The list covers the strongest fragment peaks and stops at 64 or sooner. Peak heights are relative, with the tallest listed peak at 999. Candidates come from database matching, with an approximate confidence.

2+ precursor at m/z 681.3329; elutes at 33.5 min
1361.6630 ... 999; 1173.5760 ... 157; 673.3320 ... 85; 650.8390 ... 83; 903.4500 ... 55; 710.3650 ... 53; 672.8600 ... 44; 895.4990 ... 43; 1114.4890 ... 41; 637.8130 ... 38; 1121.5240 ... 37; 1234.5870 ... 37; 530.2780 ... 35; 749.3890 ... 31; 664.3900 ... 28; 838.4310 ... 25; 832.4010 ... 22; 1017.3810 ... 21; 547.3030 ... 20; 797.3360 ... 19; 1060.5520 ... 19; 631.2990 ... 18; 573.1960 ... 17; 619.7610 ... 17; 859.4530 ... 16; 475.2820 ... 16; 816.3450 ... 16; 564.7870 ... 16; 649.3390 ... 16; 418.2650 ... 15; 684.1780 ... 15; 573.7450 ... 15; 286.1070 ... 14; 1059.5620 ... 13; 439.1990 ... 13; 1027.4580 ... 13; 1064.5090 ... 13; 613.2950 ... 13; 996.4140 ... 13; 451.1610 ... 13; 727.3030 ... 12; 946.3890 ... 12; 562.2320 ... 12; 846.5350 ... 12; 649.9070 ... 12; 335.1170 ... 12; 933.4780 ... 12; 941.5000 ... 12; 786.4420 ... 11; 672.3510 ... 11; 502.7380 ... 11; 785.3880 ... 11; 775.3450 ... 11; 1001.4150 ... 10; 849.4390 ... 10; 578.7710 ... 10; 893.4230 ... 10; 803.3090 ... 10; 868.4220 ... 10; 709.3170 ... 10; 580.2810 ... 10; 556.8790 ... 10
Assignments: y4 418.2650, y5 +E 547.3030, y6 +Y 710.3650, y8 +GK 895.4990, y10 +DY 1173.5760, y11^2+ +T 637.8130, b9 1001.4150, b10 +L 1114.4890, y5-NH3 530.2780, y10-NH3^2+ 578.7710, b3-H2O 286.1070, b7-H2O 797.3360
Call: STDYGKYEGLTK
Estimated probability: 99%
Other candidates: n/a
Error: +0.1 ppm
Explained intensity: 19%
Bonds covered: 8 of 11
Measured neutral mass: 1360.651 Da

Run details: Source organism: Homo sapiens. Digestion protease: trypsin. MS used: timsTOF Pro 2.